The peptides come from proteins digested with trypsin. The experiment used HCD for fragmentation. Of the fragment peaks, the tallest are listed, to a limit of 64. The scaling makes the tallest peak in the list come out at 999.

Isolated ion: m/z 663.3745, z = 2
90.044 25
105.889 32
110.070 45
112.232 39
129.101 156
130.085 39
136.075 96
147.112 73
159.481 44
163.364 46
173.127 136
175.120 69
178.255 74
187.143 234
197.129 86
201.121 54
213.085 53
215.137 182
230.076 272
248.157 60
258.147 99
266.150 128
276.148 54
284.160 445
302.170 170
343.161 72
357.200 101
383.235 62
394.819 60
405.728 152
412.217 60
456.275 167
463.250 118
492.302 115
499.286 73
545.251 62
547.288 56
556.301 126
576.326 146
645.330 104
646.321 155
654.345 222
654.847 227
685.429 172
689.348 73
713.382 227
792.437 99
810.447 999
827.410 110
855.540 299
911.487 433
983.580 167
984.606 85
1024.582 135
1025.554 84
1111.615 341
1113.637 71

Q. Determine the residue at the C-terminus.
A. Lysine (K)

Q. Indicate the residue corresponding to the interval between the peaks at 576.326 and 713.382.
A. That is a gap of 137.056, so it matches histidine (H) (residue mass 137.059).

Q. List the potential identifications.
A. LTSITPHLGSATK - very high

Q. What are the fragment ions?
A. [(110.07, "Imm-H"), (129.10, "y1-H2O"), (130.09, "y1-NH3"), (147.11, "y1"), (173.13, "SI-CO internal"), (187.14, "a2"), (197.13, "b2-H2O"), (201.12, "SI internal"), (215.14, "b2"), (248.16, "y2"), (284.16, "b3-H2O"), (302.17, "b3"), (357.20, "y7++"), (405.73, "y8++"), (463.25, "y5"), (556.30, "y11++"), (576.33, "y6"), (654.85, "p-NH3++"), (713.38, "y7"), (792.44, "y8-H2O"), (810.45, "y8"), (911.49, "y9"), (1024.58, "y10"), (1111.62, "y11")]

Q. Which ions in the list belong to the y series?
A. y1, y2, y5, y6, y7, y8, y9, y10 and y11.

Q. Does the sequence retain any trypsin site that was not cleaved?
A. The peptide contains none.

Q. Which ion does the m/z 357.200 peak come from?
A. You are looking at y7++ at m/z 357.200, which corresponds to the last 7 residues (HLGSATK), charge 2+.